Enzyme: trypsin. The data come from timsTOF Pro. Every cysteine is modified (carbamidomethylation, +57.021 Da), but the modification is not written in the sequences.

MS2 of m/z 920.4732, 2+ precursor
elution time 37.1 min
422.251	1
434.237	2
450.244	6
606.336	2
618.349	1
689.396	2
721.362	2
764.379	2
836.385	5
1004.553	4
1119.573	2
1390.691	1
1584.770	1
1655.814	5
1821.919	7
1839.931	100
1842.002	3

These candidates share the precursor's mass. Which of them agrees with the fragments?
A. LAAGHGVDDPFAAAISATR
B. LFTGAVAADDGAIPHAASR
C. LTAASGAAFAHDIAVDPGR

A, which is LAAGHGVDDPFAAAISATR. The matched b and y ions number 13 for A, 0 for B and 0 for C.

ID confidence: very strong, 99%
Fragment annotation: 422.251 is a(5); 434.237 is y(4); 450.244 is b(5); 606.336 is b(7); 618.349 is y(6); 689.396 is y(7); 721.362 is b(8); 764.379 is y(15)^2+; 836.385 is b(9); 1004.553 is y(10); 1119.573 is y(11); 1390.691 is y(14); 1584.770 is y(16); 1655.814 is y(17); 1839.931 is parent